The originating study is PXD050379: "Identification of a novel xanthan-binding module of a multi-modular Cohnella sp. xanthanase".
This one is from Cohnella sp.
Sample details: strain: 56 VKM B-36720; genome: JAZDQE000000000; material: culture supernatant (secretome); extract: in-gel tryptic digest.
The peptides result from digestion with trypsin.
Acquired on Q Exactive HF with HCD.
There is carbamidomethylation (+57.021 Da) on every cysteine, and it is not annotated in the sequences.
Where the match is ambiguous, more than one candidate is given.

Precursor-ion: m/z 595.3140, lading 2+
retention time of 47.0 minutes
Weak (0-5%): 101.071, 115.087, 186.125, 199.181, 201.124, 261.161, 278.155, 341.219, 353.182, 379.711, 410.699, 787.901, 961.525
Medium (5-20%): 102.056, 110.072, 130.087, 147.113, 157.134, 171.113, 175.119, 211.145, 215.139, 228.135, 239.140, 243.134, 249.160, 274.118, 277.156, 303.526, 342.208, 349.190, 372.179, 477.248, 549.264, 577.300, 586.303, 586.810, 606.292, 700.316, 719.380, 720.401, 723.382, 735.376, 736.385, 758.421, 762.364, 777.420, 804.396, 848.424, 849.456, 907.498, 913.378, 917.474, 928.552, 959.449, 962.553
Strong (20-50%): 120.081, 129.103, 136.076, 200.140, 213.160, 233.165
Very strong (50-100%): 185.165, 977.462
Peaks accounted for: y1 +K (147.113), y2 +M (278.155), y3 +A (349.190), y4 +Q (477.248), y5 +E (606.292), y6 +I (719.380), y7 +E (848.424), y8 +E (977.462), b2 +VI (213.160), b3 +E (342.208), y1-H2O (129.103), y1-NH3 (130.087), y8-H2O (959.449), a2 (185.165), prec-H2O 2+ (586.303), internal IEE (372.179), imm Q (101.071), imm E (102.056)
Match: VIEEIEQAMK, confident, 99%
Mods: none
Monoisotopic mass: 1188.6060 Da
Error: +6.2 ppm
Share of listed intensity explained: 45%
Bond coverage: 8 of 9
Source protein: Translation initiation factor IF-2 (infB, A0ABT6THF9)
Position in protein: 920-929
Stretches of unproven order: V1-I2